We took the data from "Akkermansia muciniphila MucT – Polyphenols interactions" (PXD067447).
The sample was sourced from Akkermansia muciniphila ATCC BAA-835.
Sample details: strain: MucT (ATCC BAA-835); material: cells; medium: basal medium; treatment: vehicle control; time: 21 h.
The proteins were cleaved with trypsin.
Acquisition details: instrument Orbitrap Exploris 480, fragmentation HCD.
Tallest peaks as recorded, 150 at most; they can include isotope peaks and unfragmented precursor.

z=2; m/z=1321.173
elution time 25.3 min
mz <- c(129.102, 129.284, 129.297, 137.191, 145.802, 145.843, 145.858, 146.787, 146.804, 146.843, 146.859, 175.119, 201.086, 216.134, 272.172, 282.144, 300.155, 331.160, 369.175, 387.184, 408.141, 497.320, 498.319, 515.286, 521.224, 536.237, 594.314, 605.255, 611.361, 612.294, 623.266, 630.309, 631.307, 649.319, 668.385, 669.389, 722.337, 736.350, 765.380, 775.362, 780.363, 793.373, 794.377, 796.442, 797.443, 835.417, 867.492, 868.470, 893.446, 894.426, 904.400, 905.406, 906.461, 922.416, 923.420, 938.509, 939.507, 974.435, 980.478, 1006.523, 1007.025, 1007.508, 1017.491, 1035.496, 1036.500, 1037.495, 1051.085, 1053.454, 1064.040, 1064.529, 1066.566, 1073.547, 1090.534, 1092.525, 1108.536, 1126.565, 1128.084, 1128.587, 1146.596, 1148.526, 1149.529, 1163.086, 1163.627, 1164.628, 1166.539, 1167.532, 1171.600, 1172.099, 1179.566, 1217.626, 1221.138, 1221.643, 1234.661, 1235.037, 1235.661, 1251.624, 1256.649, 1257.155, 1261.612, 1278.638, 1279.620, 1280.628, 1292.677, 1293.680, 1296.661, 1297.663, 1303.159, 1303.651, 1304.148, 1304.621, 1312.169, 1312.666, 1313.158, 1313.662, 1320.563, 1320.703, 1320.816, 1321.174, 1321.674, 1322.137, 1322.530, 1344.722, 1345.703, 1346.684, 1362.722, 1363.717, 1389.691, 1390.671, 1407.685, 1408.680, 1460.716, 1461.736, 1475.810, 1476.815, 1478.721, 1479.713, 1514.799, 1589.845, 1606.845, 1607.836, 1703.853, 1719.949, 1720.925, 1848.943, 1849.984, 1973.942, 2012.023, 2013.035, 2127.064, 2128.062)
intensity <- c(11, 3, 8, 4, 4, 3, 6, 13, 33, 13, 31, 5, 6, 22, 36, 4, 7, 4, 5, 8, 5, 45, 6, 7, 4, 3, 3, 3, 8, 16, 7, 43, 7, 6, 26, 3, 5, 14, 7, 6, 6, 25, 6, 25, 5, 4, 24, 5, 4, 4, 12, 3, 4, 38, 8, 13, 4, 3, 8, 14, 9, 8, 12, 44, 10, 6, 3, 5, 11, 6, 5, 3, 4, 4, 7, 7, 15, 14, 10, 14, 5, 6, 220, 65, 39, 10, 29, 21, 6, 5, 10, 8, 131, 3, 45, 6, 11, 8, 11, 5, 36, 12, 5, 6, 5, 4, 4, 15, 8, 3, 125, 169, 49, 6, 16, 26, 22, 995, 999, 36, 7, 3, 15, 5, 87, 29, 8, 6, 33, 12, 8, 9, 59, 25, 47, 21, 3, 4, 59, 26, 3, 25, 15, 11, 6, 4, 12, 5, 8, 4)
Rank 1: EAVSKDYEIMLQAPQAAQGNPKPR
Conf.: 0.99
Molecular formula: C114H185N33O37S
Theoretical neutral mass: 2640.3330 Da
Share of listed intensity explained: 89%
Bonds covered: 21 of 23
Taxon: Akkermansia muciniphila
Order taken from the database: P21-K22
Annotated peaks: 175.119 is y1, 201.086 is b2, 216.134 is internal SK, 272.172 is y2, 282.144 is b3-H2O, 300.155 is b3, 331.160 is internal SKD, 369.175 is b4-H2O, 387.184 is b4, 408.141 is internal DYE, 497.320 is y4, 498.319 is y4+i, 515.286 is b5, 521.224 is internal DYEI, 536.237 is internal KDYE, 611.361 is y5, 612.294 is b6-H2O, 630.309 is b6, 631.307 is b6+i, 668.385 is y6, 669.389 is y6+i, 765.380 is a7, 775.362 is b7-H2O, 793.373 is b7, 794.377 is b7+i, 796.442 is y7, 797.443 is y7+i, 894.426 is a8, 904.400 is b8-H2O, 905.406 is b8-H2O+i, 922.416 is b8, 923.420 is b8+i, 938.509 is y9, 939.507 is y9+i, 1006.523 is y18^2, 1007.025 is y18^2+i, 1007.508 is a9, 1017.491 is b9-H2O, 1035.496 is b9, 1036.500 is b9+i, 1037.495 is b9+2i, 1064.040 is y19^2, 1066.566 is y10, 1128.084 is y20^2, 1128.587 is y20^2+i, 1146.596 is y11-NH3, 1148.526 is b10-H2O, 1149.529 is b10-H2O+i, 1163.086 is y21-NH3^2, 1163.627 is y11, 1164.628 is y11+i, 1166.539 is b10, 1167.532 is b10+i, 1171.600 is y21^2, 1172.099 is y21^2+i, 1217.626 is y12-NH3, 1221.138 is y22^2, 1221.643 is y22^2+i, 1234.661 is y12, 1235.661 is y12+i, 1251.624 is a11, 1256.649 is y23^2, 1257.155 is y23^2+i, 1261.612 is b11-H2O, 1279.620 is b11, 1280.628 is b11+i, 1312.169 is precursor-H2O^2, 1312.666 is precursor-H2O^2+i, 1313.158 is precursor-H2O^2+2i, 1313.662 is precursor-H2O^2+3i, 1321.174 is precursor^2, 1321.674 is precursor^2+i, 1345.703 is y13-NH3, 1362.722 is y13, 1363.717 is y13+i, 1390.671 is b12-NH3, 1407.685 is b12, 1408.680 is b12+i, 1460.716 is b13-H2O, 1475.810 is y14, 1476.815 is y14+i, 1478.721 is b13, 1479.713 is b13+i, 1606.845 is y15, 1607.836 is y15+i, 1719.949 is y16, 1973.942 is b18, 2012.023 is y18, 2013.035 is y18+i, 2127.064 is y19, 2128.062 is y19+i